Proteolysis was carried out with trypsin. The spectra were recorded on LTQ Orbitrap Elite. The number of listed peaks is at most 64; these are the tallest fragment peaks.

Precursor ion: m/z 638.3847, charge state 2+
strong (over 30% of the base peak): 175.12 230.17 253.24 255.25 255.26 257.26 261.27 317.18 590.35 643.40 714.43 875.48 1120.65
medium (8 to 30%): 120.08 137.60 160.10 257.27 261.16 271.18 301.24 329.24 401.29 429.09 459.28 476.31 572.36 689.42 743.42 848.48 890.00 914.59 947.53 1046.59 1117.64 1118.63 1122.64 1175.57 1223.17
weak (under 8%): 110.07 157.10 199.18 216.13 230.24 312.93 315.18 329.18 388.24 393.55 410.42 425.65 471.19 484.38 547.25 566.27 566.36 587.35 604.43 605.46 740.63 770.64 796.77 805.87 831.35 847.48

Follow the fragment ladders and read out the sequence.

The precursor at m/z 638.3847, charge 2+, has a neutral mass of 1274.755 Da.

From the C-terminus, the y series, with water plus one proton (19.018) as its origin:
y1 175.12: +156.10 = R
y3 401.29: +226.17 = maybe L/I + L/I
y(n) 587.35: +186.06 = possibly W, or A + D, or E + G
y(n) 947.53: +360.18 = a gap of unknown composition
Last y ion to whole peptide (MH+): 328.23 = V with the terminal +229.16

In the b series, reading runs from the N-terminus and begins at a proton (1.007):
b1 329.24: +328.23 = V with the terminal +229.16
b2 476.31: +147.07 = F
b3 590.35: +114.04 = N
b4 689.42: +99.07 = V
b(n) 875.48: +186.06 = possibly W, or A + D, or E + G
Delta (MH+ - H2O - last b): 382.27 = a gap of unknown composition

These steps get as far as [+229.1629]-VFNV(186.06 Da)(226.17 Da)R, leaving the gaps open.

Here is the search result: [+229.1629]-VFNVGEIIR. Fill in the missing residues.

- GE: calculated 186.064, observed 186.06
- II: calculated 226.168, observed 226.17
Calculated mass 1274.755 Da; observed 1274.755 Da.

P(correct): 99%
Peak assignments:
  120.08 immonium F
  175.12 y1
  230.17 cleaved tag
  271.18 y2-NH3
  301.24 a1
  329.24 b1
  401.29 y3
  476.31 b2
  587.35 y5
  590.35 b3
  689.42 b4
  847.48 a6
  875.48 b6
  947.53 y8